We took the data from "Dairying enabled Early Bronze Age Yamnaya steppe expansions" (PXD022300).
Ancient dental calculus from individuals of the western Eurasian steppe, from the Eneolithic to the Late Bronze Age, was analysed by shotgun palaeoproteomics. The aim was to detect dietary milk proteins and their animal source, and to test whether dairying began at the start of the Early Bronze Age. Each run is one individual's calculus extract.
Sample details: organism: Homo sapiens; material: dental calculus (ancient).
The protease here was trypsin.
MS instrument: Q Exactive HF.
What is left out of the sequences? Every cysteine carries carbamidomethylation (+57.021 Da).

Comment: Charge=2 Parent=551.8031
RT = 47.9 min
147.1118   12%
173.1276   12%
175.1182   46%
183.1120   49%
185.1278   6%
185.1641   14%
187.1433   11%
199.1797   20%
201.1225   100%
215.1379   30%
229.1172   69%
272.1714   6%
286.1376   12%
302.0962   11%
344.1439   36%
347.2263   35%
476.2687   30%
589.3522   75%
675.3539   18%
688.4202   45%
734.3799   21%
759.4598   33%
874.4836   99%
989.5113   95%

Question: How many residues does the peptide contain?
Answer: 10 residues in total.

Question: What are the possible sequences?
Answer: LDDAVIETVK (99%)

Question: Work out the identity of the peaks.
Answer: y1 +K 147.1118; y3 +TV 347.2263; y4 +E 476.2687; y5 +I 589.3522; y6 +V 688.4202; y7 +A 759.4598; y8 +D 874.4836; y9 +D 989.5113; b2 +LD 229.1172; b3 +D 344.1439; a2 201.1225; int DAV 286.1376; int DDA 302.0962

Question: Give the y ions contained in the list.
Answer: y1, y3, y4, y5, y6, y7, y8 and y9.

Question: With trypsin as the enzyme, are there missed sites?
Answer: No missed cleavages.

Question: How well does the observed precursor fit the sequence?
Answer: By calculation the m/z is 551.8032, which means an error of -0.1 ppm.

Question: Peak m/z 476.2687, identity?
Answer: m/z 476.2687 is assigned as y4, that is, the last 4 residues (ETVK), charge 1+.